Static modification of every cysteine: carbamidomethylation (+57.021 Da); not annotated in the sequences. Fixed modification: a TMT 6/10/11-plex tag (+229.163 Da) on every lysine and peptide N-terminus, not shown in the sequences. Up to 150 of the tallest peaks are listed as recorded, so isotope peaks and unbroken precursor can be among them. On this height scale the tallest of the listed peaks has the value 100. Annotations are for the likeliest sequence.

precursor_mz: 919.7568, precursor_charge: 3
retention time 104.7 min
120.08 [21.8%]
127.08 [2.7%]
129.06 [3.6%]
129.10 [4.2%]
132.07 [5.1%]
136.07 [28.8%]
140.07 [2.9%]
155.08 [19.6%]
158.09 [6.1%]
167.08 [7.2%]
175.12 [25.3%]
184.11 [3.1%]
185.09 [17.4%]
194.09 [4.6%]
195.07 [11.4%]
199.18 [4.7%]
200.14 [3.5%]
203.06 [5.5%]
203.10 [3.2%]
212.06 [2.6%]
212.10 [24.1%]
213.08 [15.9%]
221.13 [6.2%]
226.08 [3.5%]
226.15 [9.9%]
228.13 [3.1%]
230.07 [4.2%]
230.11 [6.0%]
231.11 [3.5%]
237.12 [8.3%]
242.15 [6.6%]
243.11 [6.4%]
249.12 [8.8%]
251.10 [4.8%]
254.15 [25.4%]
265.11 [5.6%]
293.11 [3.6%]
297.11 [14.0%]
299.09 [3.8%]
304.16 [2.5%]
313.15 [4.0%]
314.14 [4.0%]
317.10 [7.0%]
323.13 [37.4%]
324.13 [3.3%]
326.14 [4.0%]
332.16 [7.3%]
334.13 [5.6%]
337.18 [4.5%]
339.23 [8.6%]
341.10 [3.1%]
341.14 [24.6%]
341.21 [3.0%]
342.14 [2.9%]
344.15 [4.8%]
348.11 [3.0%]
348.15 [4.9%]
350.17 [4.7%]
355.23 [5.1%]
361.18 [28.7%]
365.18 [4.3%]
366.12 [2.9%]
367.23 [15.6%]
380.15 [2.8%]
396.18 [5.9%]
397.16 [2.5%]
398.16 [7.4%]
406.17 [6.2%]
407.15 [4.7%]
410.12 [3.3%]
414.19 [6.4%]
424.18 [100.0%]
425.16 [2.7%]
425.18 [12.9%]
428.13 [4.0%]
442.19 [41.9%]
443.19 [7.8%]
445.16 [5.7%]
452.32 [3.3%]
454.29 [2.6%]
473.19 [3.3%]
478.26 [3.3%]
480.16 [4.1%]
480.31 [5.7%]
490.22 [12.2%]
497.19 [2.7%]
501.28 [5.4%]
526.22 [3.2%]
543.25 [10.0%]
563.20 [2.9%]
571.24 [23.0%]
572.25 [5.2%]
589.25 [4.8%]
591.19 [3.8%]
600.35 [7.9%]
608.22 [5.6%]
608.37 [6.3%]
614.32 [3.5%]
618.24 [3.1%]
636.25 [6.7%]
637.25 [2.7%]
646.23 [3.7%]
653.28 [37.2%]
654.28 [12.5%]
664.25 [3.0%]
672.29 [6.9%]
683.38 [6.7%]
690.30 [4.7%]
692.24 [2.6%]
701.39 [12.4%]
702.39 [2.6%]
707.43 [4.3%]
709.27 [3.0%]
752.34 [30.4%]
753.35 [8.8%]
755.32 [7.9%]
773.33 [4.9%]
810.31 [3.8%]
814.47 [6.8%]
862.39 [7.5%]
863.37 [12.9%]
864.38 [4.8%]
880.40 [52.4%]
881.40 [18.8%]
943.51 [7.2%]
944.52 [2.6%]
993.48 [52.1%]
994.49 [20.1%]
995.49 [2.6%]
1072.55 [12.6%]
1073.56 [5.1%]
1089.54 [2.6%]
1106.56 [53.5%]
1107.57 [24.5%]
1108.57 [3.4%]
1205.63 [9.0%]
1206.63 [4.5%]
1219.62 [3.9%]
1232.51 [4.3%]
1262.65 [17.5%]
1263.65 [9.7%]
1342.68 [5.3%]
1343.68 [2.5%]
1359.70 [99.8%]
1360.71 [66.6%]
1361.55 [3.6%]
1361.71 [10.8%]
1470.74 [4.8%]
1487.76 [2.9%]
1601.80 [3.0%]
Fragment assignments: 175.12 [y1 +R]; 501.28 [b3 +DGV]; 600.35 [b4 +V]; 701.39 [b5 +T]; 814.47 [b6 +I]; 943.51 [b7 +E]; 1072.55 [b8 +E]; 1219.62 [b9 +F]; 158.09 [y1-NH3]; 614.32 [y5-CH4SO]; 1232.51 [y10-CH4SO]; 1361.55 [y11-CH4SO]; 683.38 [b5-H2O]; 120.08 [imm. F]; 702.39 [b5 iso1]; 944.52 [b7 iso1]; 1073.56 [b8 iso1]
Suggested sequence: DGVVTIEEFIESCQQDENIM(+15.99)R 0.90
Precursor mass error: -12.7 ppm | Intensity explained: 9% | Bond coverage: 8 of 20 | Source protein: A-type potassium channel modulatory protein KCNIP2 (Kcnip2, Q9JJ69) | Organism: Mus musculus | Measured neutral mass: 2756.249 Da | Residues the ladder does not order: D1-V3, I10-M20

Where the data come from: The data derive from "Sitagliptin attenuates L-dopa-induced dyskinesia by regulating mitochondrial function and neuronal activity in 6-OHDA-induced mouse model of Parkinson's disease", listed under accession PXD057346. Species sampled: Mus musculus. Striatal proteins digested on S-Trap with trypsin/LysC, TMT 11-plex labelled, pooled, high-pH reversed-phase fractionated into 24 fractions; nanoLC on C18 with Orbitrap Exploris 240 plus FAIMS Pro (CV -45/-60), HCD MS/MS. The proteins were cleaved with trypsin. Spectra were recorded on Orbitrap Exploris 240 using HCD fragmentation.